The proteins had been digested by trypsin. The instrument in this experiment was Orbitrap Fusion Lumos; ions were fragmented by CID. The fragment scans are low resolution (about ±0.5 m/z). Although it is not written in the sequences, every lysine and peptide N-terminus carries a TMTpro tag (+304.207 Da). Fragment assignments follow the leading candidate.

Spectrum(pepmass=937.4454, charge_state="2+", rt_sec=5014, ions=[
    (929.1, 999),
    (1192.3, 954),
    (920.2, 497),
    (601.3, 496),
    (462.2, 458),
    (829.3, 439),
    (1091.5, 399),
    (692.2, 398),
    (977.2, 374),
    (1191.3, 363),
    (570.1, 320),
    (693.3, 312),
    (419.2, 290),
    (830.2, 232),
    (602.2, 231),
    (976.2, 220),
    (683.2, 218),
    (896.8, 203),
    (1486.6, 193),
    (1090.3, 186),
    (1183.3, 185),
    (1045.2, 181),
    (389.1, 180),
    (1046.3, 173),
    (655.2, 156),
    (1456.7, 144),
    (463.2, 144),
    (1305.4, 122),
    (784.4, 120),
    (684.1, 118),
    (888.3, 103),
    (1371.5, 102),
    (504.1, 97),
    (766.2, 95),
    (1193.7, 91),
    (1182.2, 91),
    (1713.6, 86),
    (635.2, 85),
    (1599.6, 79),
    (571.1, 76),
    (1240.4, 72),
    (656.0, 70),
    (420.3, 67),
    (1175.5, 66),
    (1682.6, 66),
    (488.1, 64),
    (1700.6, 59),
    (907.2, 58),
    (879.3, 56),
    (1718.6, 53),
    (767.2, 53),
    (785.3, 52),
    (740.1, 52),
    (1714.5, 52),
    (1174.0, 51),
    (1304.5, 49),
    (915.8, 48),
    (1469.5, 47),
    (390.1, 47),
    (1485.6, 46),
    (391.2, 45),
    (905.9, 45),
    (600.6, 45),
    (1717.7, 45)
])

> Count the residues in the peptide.
Length: 13 residues.

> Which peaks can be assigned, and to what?
y3 +LTR at 389.1, y4 +D at 504.1, y5 +M at 635.2, y6 +G at 692.2, y7 +H at 829.3, y8 +F at 976.2, y9 +N at 1090.3, y10 +T at 1191.3, y11 +L at 1304.5, b1 +N at 419.2, b2 +C[Trioxidation] at 570.1, b3 +L at 683.2, b4 +T at 784.4, b6 +NF at 1045.2, b10 at 1485.6, b4-H2O at 766.2, b12-NH3 at 1682.6, a3 at 655.2, prec-NH3++ at 929.1, y3 13C at 390.1, b1 13C at 420.3, b2 13C at 571.1, b3 13C at 684.1, b4 13C at 785.3, y7 13C at 830.2

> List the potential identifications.
1. NC[Trioxidation]LTNFHGMDLTR (0.90)

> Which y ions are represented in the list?
y3, y4, y5, y6, y7, y8, y9, y10 and y11.

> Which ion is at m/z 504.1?
That peak, m/z 504.1, is y4: the last 4 residues (DLTR), charge 1+.